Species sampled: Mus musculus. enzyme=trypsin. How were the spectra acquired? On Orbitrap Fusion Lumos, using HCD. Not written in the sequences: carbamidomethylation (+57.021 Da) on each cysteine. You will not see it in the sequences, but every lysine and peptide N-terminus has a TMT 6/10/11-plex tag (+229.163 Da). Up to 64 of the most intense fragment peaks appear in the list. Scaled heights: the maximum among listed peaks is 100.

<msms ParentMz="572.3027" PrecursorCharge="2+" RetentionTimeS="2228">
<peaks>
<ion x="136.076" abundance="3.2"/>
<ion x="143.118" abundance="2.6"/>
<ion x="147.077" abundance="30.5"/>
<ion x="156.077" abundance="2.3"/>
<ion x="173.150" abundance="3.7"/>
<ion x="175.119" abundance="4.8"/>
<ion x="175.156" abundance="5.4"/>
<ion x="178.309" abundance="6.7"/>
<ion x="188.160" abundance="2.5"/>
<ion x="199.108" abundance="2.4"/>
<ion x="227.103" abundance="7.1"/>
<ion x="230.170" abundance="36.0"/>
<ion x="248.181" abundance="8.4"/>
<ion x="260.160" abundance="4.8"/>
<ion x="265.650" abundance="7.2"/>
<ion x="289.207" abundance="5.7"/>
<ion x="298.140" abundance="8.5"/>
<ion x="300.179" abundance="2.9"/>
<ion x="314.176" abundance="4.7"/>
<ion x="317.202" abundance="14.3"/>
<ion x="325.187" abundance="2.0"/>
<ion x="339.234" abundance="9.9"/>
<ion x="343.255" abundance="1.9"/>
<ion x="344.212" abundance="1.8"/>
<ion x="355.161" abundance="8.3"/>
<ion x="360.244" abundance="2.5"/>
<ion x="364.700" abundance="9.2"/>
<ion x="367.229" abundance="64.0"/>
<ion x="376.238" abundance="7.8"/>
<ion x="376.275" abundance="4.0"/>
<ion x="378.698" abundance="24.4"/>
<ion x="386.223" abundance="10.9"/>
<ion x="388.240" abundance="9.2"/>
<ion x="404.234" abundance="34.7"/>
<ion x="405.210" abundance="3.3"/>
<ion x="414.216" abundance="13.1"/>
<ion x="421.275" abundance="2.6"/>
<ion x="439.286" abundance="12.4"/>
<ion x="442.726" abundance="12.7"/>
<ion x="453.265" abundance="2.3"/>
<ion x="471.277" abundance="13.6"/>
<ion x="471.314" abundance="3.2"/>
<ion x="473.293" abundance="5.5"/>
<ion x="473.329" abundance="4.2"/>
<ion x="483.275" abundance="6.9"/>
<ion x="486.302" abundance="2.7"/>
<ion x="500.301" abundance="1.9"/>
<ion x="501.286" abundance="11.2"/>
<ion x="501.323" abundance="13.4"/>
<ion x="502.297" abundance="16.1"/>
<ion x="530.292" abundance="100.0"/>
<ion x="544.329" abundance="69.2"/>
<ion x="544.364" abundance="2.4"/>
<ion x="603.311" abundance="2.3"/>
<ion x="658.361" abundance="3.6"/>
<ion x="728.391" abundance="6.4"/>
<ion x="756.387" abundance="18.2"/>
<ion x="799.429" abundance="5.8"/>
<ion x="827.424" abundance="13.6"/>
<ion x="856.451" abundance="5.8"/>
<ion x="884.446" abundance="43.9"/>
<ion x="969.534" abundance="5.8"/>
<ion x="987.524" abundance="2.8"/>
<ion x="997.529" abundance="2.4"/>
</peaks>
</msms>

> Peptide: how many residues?
Length: 8 residues.

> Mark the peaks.
147.077: y(1) +Q, 260.160: y(2) +I, 367.229: b(1) +H, 530.292: b(2) +Y, 756.387: b(4) +PE, 378.698: b(4) 2+, 827.424: b(5) +A, 414.216: b(5) 2+, 884.446: b(6) +G, 442.726: b(6) 2+, 997.529: b(7) +I, 405.210: b(5)-H2O 2+, 339.234: a(1), 502.297: a(2), 728.391: a(4), 799.429: a(5), 856.451: a(6), 969.534: a(7), 199.108: int PE-CO, 227.103: int PE, 298.140: int PEA, 355.161: int PEAG, 136.076: imm. Y, 230.170: cleaved tag

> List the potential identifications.
HYPEAGIQ
Conf.: near certain, 98%
Lower-ranked matches: none

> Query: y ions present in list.
y1 and y2.

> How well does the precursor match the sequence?
The m/z should be 572.3034 in theory, so the error is -1.3 ppm.

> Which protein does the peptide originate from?
NADH dehydrogenase [ubiquinone] 1 alpha subcomplex subunit 10, mitochondrial (Ndufa10, Q99LC3), residues 85 to 92.